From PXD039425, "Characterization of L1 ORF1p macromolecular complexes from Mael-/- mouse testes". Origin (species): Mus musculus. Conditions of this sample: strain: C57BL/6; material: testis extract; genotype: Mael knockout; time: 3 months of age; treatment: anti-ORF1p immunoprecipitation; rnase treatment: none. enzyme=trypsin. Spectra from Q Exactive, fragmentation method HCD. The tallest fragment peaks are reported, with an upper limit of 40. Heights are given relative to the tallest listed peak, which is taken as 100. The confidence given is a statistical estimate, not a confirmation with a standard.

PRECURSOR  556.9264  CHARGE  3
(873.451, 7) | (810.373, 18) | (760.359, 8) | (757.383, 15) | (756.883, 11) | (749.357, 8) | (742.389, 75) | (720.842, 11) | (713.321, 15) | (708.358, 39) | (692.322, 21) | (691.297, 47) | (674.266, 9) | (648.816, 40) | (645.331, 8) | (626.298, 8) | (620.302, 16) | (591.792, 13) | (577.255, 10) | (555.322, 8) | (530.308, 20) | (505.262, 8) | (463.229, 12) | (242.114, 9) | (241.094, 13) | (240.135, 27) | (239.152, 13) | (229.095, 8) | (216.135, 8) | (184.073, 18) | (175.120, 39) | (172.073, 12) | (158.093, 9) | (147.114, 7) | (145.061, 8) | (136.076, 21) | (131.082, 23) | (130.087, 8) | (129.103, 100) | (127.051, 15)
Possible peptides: {"GGGGGSGGGGGNYR(me2)GGFNR": "outside chance, 35%", "another sequence or form": "favoured, 65%"}
Measured neutral mass: 1667.757 Da
Peak assignments: 136.08 immonium Y; 158.09 y1-NH3; 172.07 b3; 175.12 y1; 229.10 b4; 591.79 y11++; 620.30 y12++; 648.82 y13++; 692.32 y14++; 720.84 y15++; 749.36 y16++